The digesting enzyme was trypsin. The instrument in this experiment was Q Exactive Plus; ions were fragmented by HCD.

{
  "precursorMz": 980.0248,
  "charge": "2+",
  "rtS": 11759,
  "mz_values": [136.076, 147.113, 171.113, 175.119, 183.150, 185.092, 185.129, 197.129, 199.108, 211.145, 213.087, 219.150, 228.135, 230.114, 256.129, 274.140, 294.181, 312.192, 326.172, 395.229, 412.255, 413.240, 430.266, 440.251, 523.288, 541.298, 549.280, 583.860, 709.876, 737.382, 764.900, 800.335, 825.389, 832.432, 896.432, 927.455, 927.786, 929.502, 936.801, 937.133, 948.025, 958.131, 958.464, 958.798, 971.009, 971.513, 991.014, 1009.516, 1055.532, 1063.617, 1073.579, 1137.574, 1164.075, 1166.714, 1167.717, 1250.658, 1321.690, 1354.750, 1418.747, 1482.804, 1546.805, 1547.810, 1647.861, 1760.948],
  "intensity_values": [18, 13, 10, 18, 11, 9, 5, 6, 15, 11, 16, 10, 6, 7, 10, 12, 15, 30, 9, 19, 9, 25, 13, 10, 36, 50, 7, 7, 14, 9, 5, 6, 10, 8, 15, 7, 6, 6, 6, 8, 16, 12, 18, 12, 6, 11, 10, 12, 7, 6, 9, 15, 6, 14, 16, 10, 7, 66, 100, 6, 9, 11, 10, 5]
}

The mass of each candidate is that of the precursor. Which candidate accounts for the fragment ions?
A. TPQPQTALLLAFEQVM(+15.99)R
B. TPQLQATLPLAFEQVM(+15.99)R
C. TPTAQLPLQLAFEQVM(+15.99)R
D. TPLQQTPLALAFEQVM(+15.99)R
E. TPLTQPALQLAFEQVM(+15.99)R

Result: E, TPLTQPALQLAFEQVM(+15.99)R. Matches (b and y ions) = 9 for A, 10 for B, 11 for C, 12 for D and 19 for E.

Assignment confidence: 0.99
Fragment assignments: y12 1418.75, y12-CH4SO 1354.75, b5 541.30, b5-H2O 523.29, b3 312.19, b4 413.24, b4-H2O 395.23, y1 175.12, p-CH4SO++ 948.03, y9 1137.57, b2 199.11, y7 896.43, b3-H2O 294.18, y12++ 709.88, y8 1009.52, int(PL-CO) 183.15, y13 iso1 1547.81, p-NH3++ 971.51, int(PL) 211.15, y6 825.39, a2 171.11, y10 1250.66, int(PLTQ) 440.25, y14 1647.86, y13 1546.81, y9-CH4SO 1073.58, y7-CH4SO 832.43, y4 549.28, y11 1321.69, int(TQ) 230.11, y16++ 929.50, y13-CH4SO 1482.80, int(QV) 228.14, p-H2O++ 971.01, b10 1063.62, y15 1760.95, y13-H2O++ 764.90, int(AL) 185.13